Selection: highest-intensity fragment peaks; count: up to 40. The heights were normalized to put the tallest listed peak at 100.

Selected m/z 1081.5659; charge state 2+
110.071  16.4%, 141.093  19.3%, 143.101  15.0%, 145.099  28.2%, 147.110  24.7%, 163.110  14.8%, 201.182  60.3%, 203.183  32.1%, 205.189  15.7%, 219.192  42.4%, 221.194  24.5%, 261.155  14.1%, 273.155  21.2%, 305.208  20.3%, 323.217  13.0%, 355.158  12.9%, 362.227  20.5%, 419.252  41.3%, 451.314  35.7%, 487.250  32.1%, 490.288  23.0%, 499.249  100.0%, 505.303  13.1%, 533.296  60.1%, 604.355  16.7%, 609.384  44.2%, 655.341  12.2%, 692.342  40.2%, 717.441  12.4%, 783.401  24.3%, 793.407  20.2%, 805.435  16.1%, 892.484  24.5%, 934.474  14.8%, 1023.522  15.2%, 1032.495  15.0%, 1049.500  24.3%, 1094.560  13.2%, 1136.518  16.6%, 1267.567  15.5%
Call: (itraq8)-NNPYVMAMVNDGTK(itraq8), probability 99%
Modifications: an iTRAQ 8-plex tag on the N-terminus and an iTRAQ 8-plex tag on K14
Elemental formula: C79[13C]14H152N24[15N]2O28S2
Share of listed intensity explained: 28%
Assigned peaks: {"b2+": 533.296, "y3+": 609.384, "b1+": 419.252, "y1+": 451.314, "b5+": 892.484, "tag ion": 305.208, "b4+": 793.407, "b6+": 1023.522, "b7+": 1094.560, "a2+": 505.303}

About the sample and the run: The sample originates from Penaeus vannamei. Recorded for this sample: material: hepatopancreas; treatment: white spot syndrome virus infection; time: 12 h post infection. Enzymatic digestion was performed using trypsin. The spectra were recorded on Q Exactive HF.